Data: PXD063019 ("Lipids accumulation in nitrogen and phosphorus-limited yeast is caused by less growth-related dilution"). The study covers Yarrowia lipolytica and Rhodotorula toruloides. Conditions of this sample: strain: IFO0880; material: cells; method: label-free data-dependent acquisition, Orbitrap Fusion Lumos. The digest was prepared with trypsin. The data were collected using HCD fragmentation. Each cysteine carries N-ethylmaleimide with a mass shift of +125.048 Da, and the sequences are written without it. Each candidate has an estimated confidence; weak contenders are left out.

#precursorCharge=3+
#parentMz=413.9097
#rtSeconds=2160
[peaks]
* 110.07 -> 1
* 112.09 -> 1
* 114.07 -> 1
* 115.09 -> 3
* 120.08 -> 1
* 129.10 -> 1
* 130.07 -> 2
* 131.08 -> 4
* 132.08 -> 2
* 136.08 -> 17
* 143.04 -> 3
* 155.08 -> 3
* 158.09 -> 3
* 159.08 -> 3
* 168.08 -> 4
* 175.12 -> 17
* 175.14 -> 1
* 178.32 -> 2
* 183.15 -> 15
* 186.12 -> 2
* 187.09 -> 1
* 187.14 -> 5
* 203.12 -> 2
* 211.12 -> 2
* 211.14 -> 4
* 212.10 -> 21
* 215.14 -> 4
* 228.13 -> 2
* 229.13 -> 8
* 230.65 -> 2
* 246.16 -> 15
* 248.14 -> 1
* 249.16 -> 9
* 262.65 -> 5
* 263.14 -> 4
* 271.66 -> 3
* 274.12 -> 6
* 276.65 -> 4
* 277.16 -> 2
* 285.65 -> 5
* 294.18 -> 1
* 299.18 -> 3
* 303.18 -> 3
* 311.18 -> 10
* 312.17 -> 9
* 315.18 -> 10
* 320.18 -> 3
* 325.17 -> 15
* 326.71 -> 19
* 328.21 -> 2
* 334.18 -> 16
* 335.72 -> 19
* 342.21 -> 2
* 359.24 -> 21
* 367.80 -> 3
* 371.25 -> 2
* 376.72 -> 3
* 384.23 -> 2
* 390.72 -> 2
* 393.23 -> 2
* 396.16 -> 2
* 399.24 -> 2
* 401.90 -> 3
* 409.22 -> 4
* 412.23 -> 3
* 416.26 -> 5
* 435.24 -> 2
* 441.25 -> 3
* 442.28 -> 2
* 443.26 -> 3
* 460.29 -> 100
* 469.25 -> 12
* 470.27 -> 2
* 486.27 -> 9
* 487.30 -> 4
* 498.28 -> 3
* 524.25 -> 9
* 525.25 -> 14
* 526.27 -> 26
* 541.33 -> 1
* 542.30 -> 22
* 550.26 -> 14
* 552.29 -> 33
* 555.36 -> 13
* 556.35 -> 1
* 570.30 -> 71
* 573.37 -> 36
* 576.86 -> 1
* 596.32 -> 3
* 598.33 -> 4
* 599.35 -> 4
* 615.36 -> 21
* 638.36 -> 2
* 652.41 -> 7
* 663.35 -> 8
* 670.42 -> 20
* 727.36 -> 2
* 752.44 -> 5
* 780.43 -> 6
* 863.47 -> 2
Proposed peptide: SARPGTPLTLAR [99%]
Modifications: none
Monoisotopic mass: 1238.7095 Da
Backbone bonds with an ion: 10 of 11
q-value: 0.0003
Observed mass: 1238.707 Da
Annotated peaks: 112.09 = imm(R-NH3) | 131.08 = a2 | 155.08 = int(PG) | 158.09 = b3++ | 159.08 = b2 | 175.12 = y1 | 183.15 = int(PL-CO) | 187.14 = int(LT-CO) | 211.14 = int(PL) | 215.14 = int(LT) | 229.13 = y2-NH3 | 230.65 = y4++ | 246.16 = y2 | 276.65 = b6-H2O++ | 285.65 = b6++ | 315.18 = b3 | 325.17 = b7-H2O++ | 326.71 = y6-H2O++ | 334.18 = b7++ | 335.72 = y6++ | 342.21 = y3-NH3 | 359.24 = y3 | 384.23 = a4 | 390.72 = b8++ | 412.23 = b4 | 441.25 = b9++ | 442.28 = y4-H2O | 443.26 = y4-NH3 | 460.29 = y4 | 469.25 = b5 | 541.33 = y10++ | 542.30 = a6 | 552.29 = b6-H2O | 555.36 = y5-H2O | 556.35 = y5-NH3 | 570.30 = b6 | 573.37 = y5 | 652.41 = y6-H2O | 670.42 = y6 | 752.44 = a8 | 780.43 = b8 | 863.47 = b9-H2O